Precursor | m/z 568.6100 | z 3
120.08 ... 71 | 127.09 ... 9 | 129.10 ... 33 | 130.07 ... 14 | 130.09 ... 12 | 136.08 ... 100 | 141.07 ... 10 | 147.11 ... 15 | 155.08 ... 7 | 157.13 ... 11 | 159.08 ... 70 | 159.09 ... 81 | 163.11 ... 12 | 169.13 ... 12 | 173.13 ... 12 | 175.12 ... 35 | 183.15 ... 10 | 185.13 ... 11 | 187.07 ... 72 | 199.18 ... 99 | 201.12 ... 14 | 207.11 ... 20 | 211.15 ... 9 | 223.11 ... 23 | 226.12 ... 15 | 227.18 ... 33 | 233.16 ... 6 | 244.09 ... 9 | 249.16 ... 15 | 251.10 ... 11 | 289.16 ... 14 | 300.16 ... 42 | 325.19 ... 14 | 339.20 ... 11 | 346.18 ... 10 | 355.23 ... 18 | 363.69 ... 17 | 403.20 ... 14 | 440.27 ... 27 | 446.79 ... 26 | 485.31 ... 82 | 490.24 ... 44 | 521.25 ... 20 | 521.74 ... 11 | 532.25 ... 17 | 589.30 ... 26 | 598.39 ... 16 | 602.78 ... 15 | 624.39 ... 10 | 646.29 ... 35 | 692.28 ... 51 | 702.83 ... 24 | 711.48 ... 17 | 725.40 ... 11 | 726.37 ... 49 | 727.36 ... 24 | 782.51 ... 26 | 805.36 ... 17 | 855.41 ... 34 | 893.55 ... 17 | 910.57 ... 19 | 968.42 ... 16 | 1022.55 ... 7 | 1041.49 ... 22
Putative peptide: DALLSYWEHVSNGGR
Conf.: 99%
Mods: none | Explained intensity: 48% | Taxon: Myxococcus xanthus | Neutral mass: 1702.808 Da | Order taken from the database: D1-A2
Peak identities: 175.12 = y1, 289.16 = y3, 403.20 = y4, 490.24 = y5, 589.30 = y6, 726.37 = y7, 363.69 = y7²⁺, 855.41 = y8, 1041.49 = y9, 521.25 = y9²⁺, 602.78 = y10²⁺, 646.29 = y11²⁺, 702.83 = y12²⁺, 187.07 = b2, 300.16 = b3, 159.08 = a2, 157.13 = internal AL-CO, 173.13 = internal LS-CO, 185.13 = internal AL, 201.12 = internal LS, 223.11 = internal SY-CO, 251.10 = internal SY, 136.08 = imm(Y), 159.09 = imm(W)
Further peaks fit a co-eluting peptide: LIQALLPQLK (2+), giving 147.11 = y1, 227.18 = b2, 355.23 = b3, 485.31 = y4, 598.39 = y5, 711.48 = y6, 782.51 = y7, 910.57 = y8

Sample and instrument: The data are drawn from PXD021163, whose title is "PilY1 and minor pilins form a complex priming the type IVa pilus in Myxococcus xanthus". The sample was sourced from Myxococcus xanthus DK 1622. The proteins were cleaved with trypsin. The instrument in this experiment was Q Exactive.